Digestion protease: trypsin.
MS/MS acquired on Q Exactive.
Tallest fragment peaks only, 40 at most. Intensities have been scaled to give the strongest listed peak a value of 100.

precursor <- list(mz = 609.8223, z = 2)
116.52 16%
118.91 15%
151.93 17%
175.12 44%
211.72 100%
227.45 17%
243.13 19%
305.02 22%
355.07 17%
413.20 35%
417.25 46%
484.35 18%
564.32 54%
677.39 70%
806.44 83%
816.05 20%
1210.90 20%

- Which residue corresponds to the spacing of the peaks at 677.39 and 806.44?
  Gap of 129.05 observed, consistent with residue mass 129.04 for glutamate (E).

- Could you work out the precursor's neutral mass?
  First m/z − 1.00728, then × 2: 1217.630 Da.

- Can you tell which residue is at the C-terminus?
  Arginine (R)

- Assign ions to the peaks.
  y1 175.12
internal-LE 243.13
b4 413.20
y3 417.25
y4 564.32
y5 677.39
y6 806.44

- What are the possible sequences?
  #1 (pyro)-QSTLELFLER [99%]

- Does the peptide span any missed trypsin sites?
  The peptide contains none.